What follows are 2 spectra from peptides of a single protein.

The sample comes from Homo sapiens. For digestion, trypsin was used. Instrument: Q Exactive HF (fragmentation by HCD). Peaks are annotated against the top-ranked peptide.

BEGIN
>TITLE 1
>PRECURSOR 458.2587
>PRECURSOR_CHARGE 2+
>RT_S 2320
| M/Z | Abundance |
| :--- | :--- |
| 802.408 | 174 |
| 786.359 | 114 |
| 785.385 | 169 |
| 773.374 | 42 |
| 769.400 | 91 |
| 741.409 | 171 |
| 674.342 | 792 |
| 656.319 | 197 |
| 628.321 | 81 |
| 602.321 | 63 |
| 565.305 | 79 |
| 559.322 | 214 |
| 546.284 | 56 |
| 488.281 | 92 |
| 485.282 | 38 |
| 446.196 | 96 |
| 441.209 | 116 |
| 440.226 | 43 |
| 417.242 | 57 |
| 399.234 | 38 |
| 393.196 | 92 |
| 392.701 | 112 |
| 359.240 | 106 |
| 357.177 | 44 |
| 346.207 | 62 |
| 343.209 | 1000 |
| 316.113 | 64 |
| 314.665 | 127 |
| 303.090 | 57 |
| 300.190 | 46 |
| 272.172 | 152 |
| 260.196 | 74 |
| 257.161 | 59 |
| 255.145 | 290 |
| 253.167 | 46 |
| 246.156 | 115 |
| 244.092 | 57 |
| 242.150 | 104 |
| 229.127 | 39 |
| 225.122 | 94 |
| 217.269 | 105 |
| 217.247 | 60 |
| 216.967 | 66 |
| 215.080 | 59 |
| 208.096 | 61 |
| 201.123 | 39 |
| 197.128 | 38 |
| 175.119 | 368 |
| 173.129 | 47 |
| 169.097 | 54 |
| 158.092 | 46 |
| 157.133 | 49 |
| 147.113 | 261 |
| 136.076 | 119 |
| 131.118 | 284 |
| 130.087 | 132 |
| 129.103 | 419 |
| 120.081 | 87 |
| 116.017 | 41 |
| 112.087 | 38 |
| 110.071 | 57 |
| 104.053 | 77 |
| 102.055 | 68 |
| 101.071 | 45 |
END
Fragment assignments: 147.113 [y1 +K], 260.196 [y2 +L], 399.234 [b3 +IRE], 656.319 [b5 +PC[+57.0215]], 769.400 [b6 +L], 129.103 [y1-H2O], 130.087 [y1-NH3], 393.196 [y6-NH3²⁺], 253.167 [b2-NH3], 628.321 [a5], 741.409 [a6], 102.055 [imm E], 112.087 [imm R-NH3]
First choice: IREPC[+57.0215]LK (0.90)

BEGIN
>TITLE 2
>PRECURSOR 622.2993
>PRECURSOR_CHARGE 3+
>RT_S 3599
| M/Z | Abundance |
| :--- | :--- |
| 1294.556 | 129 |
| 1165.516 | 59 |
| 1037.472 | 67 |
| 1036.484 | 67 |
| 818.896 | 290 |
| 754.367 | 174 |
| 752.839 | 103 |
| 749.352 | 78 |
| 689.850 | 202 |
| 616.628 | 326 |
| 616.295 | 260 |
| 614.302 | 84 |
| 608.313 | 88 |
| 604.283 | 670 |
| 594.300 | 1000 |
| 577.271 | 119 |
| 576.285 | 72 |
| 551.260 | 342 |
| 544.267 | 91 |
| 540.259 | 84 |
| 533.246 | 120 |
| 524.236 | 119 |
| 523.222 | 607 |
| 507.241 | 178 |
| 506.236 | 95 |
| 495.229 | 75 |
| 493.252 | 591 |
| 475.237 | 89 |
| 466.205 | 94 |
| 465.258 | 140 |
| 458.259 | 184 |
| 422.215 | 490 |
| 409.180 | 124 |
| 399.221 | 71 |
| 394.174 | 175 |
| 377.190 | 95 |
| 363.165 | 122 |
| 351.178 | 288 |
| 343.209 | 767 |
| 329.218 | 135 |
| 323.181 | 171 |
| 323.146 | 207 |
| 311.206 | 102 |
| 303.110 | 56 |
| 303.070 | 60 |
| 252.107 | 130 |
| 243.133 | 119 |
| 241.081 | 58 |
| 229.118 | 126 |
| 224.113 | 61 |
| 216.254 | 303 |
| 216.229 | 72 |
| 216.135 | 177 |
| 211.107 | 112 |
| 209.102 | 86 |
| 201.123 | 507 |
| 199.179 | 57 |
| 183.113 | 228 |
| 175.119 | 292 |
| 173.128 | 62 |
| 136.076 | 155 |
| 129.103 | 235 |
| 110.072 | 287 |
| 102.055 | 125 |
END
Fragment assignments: 175.119 [y1 +R], 343.209 [y3 +PA], 544.267 [y9²⁺], 608.313 [y10²⁺ +K], 689.850 [y11²⁺ +Y], 754.367 [y12²⁺ +E], 818.896 [y13²⁺ +E], 229.118 [b2 +EV], 211.107 [b2-H2O], 752.839 [b12-H2O²⁺], 102.055 [a1], 201.123 [a2], 616.295 [parent-H2O³⁺], 616.628 [parent-NH3³⁺], 136.076 [imm Y]
First choice: EVEEYKNFRPDDPAR (0.99)

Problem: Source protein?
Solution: Dynamin-1 (DNM1, Q05193).

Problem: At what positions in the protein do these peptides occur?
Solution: EVEEYKNFRPDDPAR (310-324), IREPCLK (420-426).

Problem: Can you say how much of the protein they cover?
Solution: The peptides cover 22 of the 864 residues, i.e. 3%.